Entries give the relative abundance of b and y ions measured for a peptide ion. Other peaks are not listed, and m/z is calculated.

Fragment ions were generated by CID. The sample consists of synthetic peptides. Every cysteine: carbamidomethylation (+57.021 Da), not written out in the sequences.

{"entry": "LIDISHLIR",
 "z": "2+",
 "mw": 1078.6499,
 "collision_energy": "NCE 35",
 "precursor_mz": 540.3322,
 "mz": [966.573,905.545,853.489,792.461,738.462,679.377,625.378,542.318,538.346,483.790,455.286,453.276,427.248,401.287,396.734,369.735,342.202,340.192,288.203,227.175,175.119],
 "height": [3,11,98,10,27,6,80,1,1,34,4,1,100,12,1,9,34,1,9,14,6],
 "ann": ["y8","b8","y7","b7","y6","b6","y5","b5","y4","y8²⁺","b4","b8²⁺","y7²⁺","y3","b7²⁺","y6²⁺","b3","b6²⁺","y2","b2","y1"]}

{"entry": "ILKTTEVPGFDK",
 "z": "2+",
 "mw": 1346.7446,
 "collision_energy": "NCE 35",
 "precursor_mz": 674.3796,
 "mz": [1234.668,1201.646,1121.584,1086.619,993.489,939.551,892.441,882.529,791.393,785.477,686.408,662.351,617.838,601.327,563.282,561.295,557.366,543.813,497.248,470.279,466.230,456.318,409.208,396.200,393.242,355.270,262.140,227.175],
 "height": [1,7,17,3,63,1,31,1,12,32,8,18,17,2,61,100,5,6,1,1,3,13,1,1,1,7,3,2],
 "ann": ["y11","b11","y10","b10","y9","b9","y8","b8","y7","b7","b6","y6","y11²⁺","b11²⁺","y5","y10²⁺","b5","b10²⁺","y9²⁺","b9²⁺","y4","b4","y3","y7²⁺","b7²⁺","b3","y2","b2"]}

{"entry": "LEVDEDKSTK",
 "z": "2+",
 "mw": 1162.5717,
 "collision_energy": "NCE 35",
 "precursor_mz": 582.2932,
 "mz": [1050.495,1017.474,921.452,916.426,829.394,822.384,707.357,701.299,586.272,578.314,525.751,509.240,463.287,461.230,457.229,415.201,411.696,354.182,342.202,335.193,248.160,243.134],
 "height": [3,8,86,3,5,48,19,13,1,1,24,1,21,100,5,1,2,1,4,7,2,40],
 "ann": ["y9","b9","y8","b8","b7","y7","y6","b6","b5","y5","y9²⁺","b9²⁺","y4","y8²⁺","b4","b7²⁺","y7²⁺","y6²⁺","b3","y3","y2","b2"]}

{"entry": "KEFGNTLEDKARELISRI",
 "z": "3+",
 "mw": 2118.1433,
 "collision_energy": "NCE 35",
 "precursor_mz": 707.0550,
 "mz": [1442.833,1389.712,1233.611,1200.706,1162.574,1085.679,1034.479,996.031,994.532,957.584,931.510,919.452,916.481,886.547,872.965,857.976,829.465,816.423,790.409,772.444,759.881,730.446,721.920,677.325,665.378,617.309,600.857,576.278,543.343,488.319,479.296,462.235,460.230,405.213,375.235,339.166,301.205,288.203,258.145,203.110],
 "height": [1,1,1,1,1,4,13,100,9,1,70,3,2,1,2,42,10,4,1,15,3,3,5,3,10,2,19,7,1,3,2,1,1,2,1,1,1,1,2,1],
 "ann": ["y12","b12","b11","y10","b10","y9","b9","y17²⁺","b17²⁺","y8","y16²⁺","b8","b16²⁺","y7","b15²⁺","y15²⁺","y14²⁺","b14²⁺","b7","y13²⁺","b13²⁺","y6","y12²⁺","b6","y11²⁺","b11²⁺","y10²⁺","b5","y9²⁺","y4","y8²⁺","b4","b8²⁺","b3","y3","b6²⁺","y5²⁺","y2","b2","b3²⁺"]}

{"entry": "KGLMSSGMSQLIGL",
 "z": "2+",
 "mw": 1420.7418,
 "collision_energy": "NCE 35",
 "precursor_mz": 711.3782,
 "mz": [1293.654,1290.654,1236.633,1233.633,1123.549,1120.549,1007.465,992.508,905.476,879.406,818.444,792.374,761.423,661.334,645.831,630.382,617.320,604.312,560.778,543.350,517.280,504.236,440.207,430.248,415.292,331.171,302.207,299.208],
 "height": [1,1,1,6,2,40,9,6,2,4,3,7,1,3,35,5,100,5,70,6,3,4,1,6,3,1,6,2],
 "ann": ["y13","b13","y12","b12","y11","b11","b10","y10","y9","b9","y8","b8","y7","b7","b13²⁺","y6","b12²⁺","b6","b11²⁺","y5","b5","b10²⁺","b9²⁺","b4","y4","b7²⁺","y3","b3"]}